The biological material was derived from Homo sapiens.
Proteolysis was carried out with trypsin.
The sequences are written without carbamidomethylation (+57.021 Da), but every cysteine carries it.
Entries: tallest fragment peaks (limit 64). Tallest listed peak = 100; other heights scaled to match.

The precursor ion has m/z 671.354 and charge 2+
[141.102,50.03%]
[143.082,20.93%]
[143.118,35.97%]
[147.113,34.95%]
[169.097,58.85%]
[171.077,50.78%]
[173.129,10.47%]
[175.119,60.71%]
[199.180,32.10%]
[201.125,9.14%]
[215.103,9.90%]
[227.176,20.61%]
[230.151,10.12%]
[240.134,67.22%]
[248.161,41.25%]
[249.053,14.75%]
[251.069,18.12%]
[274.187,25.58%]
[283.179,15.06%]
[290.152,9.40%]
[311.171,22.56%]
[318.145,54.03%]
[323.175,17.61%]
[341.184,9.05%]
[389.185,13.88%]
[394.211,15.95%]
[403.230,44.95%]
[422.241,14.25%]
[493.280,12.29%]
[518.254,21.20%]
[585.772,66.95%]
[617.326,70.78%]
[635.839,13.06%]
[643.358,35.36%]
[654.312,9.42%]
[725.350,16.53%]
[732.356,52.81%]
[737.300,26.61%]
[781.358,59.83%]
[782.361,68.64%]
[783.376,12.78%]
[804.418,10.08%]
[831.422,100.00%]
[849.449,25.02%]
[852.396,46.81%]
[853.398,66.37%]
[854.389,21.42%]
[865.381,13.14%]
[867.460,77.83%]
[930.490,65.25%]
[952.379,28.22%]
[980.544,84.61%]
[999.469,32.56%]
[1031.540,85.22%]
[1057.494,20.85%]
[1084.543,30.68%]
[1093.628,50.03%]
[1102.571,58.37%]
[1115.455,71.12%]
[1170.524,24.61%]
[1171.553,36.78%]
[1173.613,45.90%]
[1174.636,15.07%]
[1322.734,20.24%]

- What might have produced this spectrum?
  APAATVVDVDEVR [0.99]

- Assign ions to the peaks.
  175.119 is y1 | 274.187 is y2 | 403.230 is y3 | 518.254 is y4 | 617.326 is y5 | 732.356 is y6 | 831.422 is y7 | 930.490 is y8 | 1031.540 is y9 | 1102.571 is y10 | 1173.613 is y11 | 635.839 is y12++ | 169.097 is b2 | 240.134 is b3 | 311.171 is b4 | 394.211 is b5-H2O | 493.280 is b6-H2O | 141.102 is a2 | 283.179 is a4 | 341.184 is int PAAT

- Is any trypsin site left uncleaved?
  None present.

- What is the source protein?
  Podocin (NPHS2, Q9NP85), residues 59 to 71.

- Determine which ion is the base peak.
  m/z 831.422: y7, the last 7 residues (VDVDEVR), charge 1+.